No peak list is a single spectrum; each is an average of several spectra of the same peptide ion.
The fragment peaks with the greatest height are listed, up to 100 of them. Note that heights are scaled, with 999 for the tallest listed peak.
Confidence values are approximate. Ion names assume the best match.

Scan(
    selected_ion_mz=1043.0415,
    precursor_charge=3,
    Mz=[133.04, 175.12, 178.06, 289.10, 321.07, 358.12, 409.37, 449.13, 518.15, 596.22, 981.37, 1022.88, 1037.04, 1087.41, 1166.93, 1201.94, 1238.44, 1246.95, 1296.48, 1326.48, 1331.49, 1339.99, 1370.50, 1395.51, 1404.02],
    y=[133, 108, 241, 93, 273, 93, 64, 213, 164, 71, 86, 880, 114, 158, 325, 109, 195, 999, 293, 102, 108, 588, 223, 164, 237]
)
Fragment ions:
m/z 175.12: y1 +R
m/z 596.22: y4 +TC[Carbamidomethyl]C[Carbamidomethyl]
m/z 1370.50: y10
m/z 1022.88: y15(2+)
m/z 1166.93: y17(2+) +C[Carbamidomethyl]Q
m/z 1246.95: y18(2+) +C[Carbamidomethyl]
m/z 1296.48: y19(2+) +V
m/z 1339.99: y20(2+) +S
m/z 1404.02: y21(2+) +Q
m/z 321.07: b2 +C[Carbamidomethyl]C[Carbamidomethyl]
m/z 449.13: b3 +Q
m/z 1238.44: y18-NH3(2+)
m/z 1331.49: y20-NH3(2+)
m/z 1395.51: y21-NH3(2+)
m/z 518.15: b4-H2O
m/z 133.04: a1
m/z 1037.04: prec-H2O(3+)
m/z 289.10: int(C[Carbamidomethyl]Q)
Top candidate: C[Carbamidomethyl]C[Carbamidomethyl]QSVC[Carbamidomethyl]C[Carbamidomethyl]QPTC[Carbamidomethyl]C[Carbamidomethyl]RPQC[Carbamidomethyl]C[Carbamidomethyl]QTTC[Carbamidomethyl]C[Carbamidomethyl]R
Confidence in the match: probable
Other contenders: none in contention
Modifications: carbamidomethylation on C1, carbamidomethylation on C2, carbamidomethylation on C6, carbamidomethylation on C7, carbamidomethylation on C11, carbamidomethylation on C12, carbamidomethylation on C16, carbamidomethylation on C17, carbamidomethylation on C21 and carbamidomethylation on C22; Formula: C112H187N43O42S10; Calculated monoisotopic mass: 3126.1026 Da; Share of listed intensity explained: 86%; Backbone bonds with an ion: 9 of 22; Residues whose order the peaks leave open: C7-Q8, P9-R13, P14-T19, T20-C22

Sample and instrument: The sample analysed here came from Homo sapiens. The experiment used HCD for fragmentation.